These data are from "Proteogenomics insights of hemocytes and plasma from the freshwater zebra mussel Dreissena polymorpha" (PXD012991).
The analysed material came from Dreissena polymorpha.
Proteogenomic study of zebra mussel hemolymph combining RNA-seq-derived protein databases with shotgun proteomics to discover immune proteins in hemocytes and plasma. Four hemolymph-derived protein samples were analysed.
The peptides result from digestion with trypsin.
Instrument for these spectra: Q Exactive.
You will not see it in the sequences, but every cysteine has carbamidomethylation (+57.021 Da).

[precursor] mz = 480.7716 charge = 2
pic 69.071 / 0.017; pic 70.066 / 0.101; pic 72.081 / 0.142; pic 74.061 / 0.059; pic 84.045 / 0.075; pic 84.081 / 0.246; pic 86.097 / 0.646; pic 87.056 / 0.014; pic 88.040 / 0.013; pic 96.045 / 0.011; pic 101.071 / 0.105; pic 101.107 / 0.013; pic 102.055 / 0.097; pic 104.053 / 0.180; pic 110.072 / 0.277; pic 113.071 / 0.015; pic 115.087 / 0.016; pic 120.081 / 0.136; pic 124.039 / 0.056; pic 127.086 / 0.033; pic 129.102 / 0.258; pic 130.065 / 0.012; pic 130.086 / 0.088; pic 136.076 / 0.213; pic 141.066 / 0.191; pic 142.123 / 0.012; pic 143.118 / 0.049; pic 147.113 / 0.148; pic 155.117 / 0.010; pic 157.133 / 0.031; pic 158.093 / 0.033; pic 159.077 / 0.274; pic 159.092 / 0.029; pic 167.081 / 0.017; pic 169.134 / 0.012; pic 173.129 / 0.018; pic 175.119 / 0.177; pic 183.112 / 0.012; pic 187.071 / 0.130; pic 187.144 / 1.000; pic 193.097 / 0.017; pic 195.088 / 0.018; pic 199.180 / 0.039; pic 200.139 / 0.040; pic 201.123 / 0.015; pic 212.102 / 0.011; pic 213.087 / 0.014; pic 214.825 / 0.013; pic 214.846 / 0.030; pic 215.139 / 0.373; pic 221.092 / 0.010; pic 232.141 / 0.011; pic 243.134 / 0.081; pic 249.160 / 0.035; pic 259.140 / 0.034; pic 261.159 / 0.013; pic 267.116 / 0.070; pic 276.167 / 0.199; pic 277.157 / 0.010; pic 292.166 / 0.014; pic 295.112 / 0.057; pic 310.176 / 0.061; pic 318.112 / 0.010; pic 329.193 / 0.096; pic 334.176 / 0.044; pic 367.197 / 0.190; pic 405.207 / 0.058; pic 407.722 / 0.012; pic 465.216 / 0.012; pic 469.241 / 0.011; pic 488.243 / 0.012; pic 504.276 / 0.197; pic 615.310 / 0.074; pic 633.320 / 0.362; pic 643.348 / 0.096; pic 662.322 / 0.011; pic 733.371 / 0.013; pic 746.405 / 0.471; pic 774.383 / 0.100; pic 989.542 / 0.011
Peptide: TLIEVETR
How sure: 99%
Error: -0.1 ppm | Share of listed intensity explained: 52% | Backbone bonds with an ion: 6 of 7 | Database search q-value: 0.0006 | Taxon: Dreissena polymorpha | Stretches of unproven order: T1-L2
Labelled peaks: 72.08 = V immonium; 74.06 = a1; 84.05 = E-H2O immonium; 86.10 = L/I immonium; 102.06 = E immonium; 158.09 = y1-NH3; 175.12 = y1; 187.14 = a2; 215.14 = b2; 243.13 = int IE; 259.14 = y2-NH3; 276.17 = y2; 405.21 = y3; 504.28 = y4; 615.31 = y5-H2O; 633.32 = y5; 746.41 = y6